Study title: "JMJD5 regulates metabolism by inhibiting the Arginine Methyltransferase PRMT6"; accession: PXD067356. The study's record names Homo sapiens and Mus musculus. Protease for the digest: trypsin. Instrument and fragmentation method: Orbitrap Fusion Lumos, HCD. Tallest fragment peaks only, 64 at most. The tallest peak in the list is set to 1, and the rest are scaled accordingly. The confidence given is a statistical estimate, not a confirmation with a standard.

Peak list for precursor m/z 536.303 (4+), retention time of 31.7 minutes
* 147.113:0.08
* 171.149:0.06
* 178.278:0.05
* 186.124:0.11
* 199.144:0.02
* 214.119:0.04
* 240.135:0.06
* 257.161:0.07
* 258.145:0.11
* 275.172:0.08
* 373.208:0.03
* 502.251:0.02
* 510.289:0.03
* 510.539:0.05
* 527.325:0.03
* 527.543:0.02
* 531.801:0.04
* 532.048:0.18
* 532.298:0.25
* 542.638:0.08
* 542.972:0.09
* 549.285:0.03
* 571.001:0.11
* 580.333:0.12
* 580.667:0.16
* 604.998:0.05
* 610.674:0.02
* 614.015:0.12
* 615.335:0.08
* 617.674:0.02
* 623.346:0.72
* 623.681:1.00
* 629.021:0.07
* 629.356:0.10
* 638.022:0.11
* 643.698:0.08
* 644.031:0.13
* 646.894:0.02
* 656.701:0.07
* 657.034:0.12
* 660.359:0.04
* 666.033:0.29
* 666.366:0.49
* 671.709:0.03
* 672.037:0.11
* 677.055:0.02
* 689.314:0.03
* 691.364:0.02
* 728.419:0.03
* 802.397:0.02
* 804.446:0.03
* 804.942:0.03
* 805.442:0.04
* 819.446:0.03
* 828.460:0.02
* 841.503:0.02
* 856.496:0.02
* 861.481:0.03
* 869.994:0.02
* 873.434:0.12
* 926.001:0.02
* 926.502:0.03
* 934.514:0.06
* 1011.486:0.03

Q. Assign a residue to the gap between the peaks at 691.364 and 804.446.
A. The match is leucine or isoleucine (L/I): gap 113.082, residue mass 113.084.

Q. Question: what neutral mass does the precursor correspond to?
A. 2141.183 Da, from (m/z − 1.00728) × 4.

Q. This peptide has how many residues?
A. The peptide has 19 residues.

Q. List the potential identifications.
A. NVVGGRRSAWRVISSIEQK
Certainty: 0.99
Competing matches: none

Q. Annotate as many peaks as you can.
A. 147.113 = y1; 186.124 = a2; 214.119 = b2; 257.161 = y2-H2O; 258.145 = y2-NH3; 275.172 = y2; 531.801 = parent-H2O++++; 532.048 = parent-NH3++++; 532.298 = parent-NH3++++ isotope; 542.638 = b15+++; 542.972 = b15+++ isotope; 580.333 = b16+++; 580.667 = b16+++ isotope; 610.674 = y16+++; 623.346 = y10++; 643.698 = y17+++; 644.031 = y17+++ isotope; 666.033 = b18+++; 666.366 = b18+++ isotope; 691.364 = y6; 804.446 = y7; 804.942 = b15-NH3++; 805.442 = b15-NH3++ isotope; 861.481 = b16-NH3++; 869.994 = b16++; 926.001 = b17-NH3++; 926.502 = b17-NH3++ isotope; 934.514 = b17++
Apparently also in the isolation window: ETLIIEPEK, 2+, precursor 536.30. Ions: 373.208 = y3; 502.251 = y4; 615.335 = y5; 728.419 = y6; 841.503 = y7